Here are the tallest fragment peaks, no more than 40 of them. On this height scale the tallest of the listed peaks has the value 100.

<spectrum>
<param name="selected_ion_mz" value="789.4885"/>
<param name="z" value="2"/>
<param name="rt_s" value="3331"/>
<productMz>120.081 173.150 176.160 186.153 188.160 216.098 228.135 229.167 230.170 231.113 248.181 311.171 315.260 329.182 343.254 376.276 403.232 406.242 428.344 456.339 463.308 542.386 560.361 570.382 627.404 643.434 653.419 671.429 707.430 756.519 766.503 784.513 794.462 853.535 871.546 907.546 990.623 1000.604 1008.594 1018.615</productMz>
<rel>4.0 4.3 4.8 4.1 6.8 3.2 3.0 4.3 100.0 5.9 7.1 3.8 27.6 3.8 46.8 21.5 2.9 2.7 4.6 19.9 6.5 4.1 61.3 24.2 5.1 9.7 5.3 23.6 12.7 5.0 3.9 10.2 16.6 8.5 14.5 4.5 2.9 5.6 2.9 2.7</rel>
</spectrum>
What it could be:
#1 (+229.16)-LLNTISFPSK(+229.16) - 99%
PTMs: a TMT 6/10/11-plex tag on the N-terminus and a TMT 6/10/11-plex tag on K10
Molecular formula: C68[13C]8H126N14[15N]2O19
Calculated mass: 1576.9594 Da
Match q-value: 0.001
Protein: Glutamine-dependent NAD(+) synthetase, putative (PF3D7_0926700, Q8I2P2)
Organism: Plasmodium falciparum
Measured neutral mass: 1576.962 Da
Annotated peaks: intact tag = 230.170 | y3 = 560.361 | b1 = 343.254 | a1 = 315.260 | b3 = 570.382 | b4 = 671.429 | y1 = 376.276 | b2 = 456.339 | y5 = 794.462 | b6 = 871.546 | y4 = 707.430 | b5 = 784.513 | a4 = 643.434 | b6-H2O = 853.535 | y2 = 463.308 | b7-H2O = 1000.604 | b4-H2O = 653.419 | a5 = 756.519 | a2 = 428.344 | y6 = 907.546 | a3 = 542.386 | immonium F = 120.081 | b5-H2O = 766.503 | internal-LNT-H2O = 311.171 | internal-LNT = 329.182 | internal-NT = 216.098 | internal-LN = 228.135 | y7 = 1008.594 | a7 = 990.623 | b7 = 1018.615

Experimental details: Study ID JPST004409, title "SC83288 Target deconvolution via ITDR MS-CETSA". The sample comes from Plasmodium falciparum. The peptides result from digestion with trypsin. Note that the data were acquired on Q Exactive with HCD fragmentation.